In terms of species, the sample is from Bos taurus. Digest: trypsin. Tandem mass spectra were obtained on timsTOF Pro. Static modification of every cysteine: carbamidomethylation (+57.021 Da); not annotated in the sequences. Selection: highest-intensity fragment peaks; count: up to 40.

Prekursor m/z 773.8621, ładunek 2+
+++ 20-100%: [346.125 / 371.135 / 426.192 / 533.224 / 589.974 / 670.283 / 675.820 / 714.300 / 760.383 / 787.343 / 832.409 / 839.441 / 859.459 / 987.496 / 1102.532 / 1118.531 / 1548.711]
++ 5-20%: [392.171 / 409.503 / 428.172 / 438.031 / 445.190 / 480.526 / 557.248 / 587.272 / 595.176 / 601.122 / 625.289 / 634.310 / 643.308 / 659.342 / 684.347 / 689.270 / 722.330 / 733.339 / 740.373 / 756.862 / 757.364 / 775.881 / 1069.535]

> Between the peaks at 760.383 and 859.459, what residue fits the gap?
Observed 99.076, residue mass 99.068, matched to valine (V).

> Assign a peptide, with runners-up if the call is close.
TEDVDQVTVYSYK, 99%

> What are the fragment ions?
* 760.38 = y6
* 1102.53 = y9
* 346.13 = b3
* 859.46 = y7
* 987.50 = y8
* 787.34 = b7
* 445.19 = b4
* 659.34 = y5

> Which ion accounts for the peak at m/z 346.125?
The peak at m/z 346.125 comes from b3, that is, the first 3 residues (TED), charge 1+.

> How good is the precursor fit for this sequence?
Theoretical m/z = 773.8672, thus error = -6.6 ppm.

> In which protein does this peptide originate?
Inter-alpha-trypsin inhibitor heavy chain 2 (ITIH2, A0AAA9RW75), residues 137 to 149.

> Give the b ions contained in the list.
b3, b4 and b7.